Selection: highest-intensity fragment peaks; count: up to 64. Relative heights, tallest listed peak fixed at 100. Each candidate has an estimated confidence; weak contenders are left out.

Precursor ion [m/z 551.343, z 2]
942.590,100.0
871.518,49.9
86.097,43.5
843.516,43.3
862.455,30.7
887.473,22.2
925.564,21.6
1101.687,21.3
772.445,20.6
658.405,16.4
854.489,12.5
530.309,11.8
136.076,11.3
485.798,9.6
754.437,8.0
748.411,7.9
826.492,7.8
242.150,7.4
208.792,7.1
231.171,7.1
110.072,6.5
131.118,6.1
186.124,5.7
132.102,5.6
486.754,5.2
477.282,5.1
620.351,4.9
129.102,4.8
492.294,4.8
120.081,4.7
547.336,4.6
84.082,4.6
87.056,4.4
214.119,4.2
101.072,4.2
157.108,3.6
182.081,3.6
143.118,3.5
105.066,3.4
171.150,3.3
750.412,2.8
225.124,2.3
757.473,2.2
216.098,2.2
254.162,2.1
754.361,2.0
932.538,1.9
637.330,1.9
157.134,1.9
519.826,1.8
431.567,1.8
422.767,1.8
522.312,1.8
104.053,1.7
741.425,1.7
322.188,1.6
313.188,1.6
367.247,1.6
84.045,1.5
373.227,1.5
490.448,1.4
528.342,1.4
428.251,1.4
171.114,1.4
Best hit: RPLYKNVVL
Probability correct: 0.99
Modified residues: none | Elemental formula: C52H88N14O12 | Intensity explained: 40% | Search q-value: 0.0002 | Species: Homo sapiens
Fragment annotation: imm(K-NH3) = 84.082, imm(L/I) = 86.097, imm(N) = 87.056, y(1) = 132.102, imm(Y) = 136.076, y(2) = 231.171, b(2) = 254.162, int. NVV = 313.188, b(3) = 367.247, b(8)-NH3^2 = 477.282, b(8)^2 = 485.798, b(4) = 530.309, b(5) = 658.405, b(6)-H2O = 754.437, b(6) = 772.445, b(7)-NH3 = 854.489, b(7) = 871.518, parent = 1101.687
Probably mixed in: IQNGAQGIRF (2+), giving b(2) = 242.150, y(2) = 322.188, y(4) = 492.294, y(5) = 620.351, y(7) = 748.411, y(8) = 862.455

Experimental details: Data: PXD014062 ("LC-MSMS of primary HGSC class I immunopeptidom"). Sample species: Homo sapiens. The sample: material: ovarian tumor tissue; clinical group: high-grade serous ovarian carcinoma; extract: MHC class I immunoprecipitated peptides (W6/32). The analysis was done without digesting the sample with a protease. The spectra were recorded on Q Exactive HF.